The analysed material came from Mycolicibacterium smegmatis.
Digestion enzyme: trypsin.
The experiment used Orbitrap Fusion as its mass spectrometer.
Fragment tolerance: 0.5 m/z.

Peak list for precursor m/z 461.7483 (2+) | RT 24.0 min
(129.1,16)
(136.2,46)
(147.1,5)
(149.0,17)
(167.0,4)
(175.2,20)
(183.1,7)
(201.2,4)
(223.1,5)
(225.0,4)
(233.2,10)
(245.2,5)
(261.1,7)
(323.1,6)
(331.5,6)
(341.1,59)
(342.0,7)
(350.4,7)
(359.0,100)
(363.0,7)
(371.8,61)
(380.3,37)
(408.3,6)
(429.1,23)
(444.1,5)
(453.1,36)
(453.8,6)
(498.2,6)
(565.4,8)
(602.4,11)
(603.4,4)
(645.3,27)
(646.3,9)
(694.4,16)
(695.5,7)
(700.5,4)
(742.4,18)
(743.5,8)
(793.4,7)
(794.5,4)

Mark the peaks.
175.2 -> y1, 359.0 -> y3, 261.1 -> b2, 408.3 -> b3, 498.2 -> y4-17, 645.3 -> y5-17, 742.4 -> y6-17, 233.2 -> a2, 380.3 -> y6(2+) or a3, 453.1 -> parent-18(2+), 646.3 -> y5-17 13C, 743.5 -> y6-17 13C

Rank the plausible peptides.
YPFRPSR
Confidence in the match: 0.99

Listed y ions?
y1 and y3.

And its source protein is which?
HAD-superfamily protein hydrolase, subfamily protein IIA (MSMEG_2451, A0QV53), residues 240 to 246 (shared; other genes: 1).

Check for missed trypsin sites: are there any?
Missed cleavages: none.

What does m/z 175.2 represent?
Ion: y1. m/z: 175.2. Corresponds to the last residue (R), charge 1+.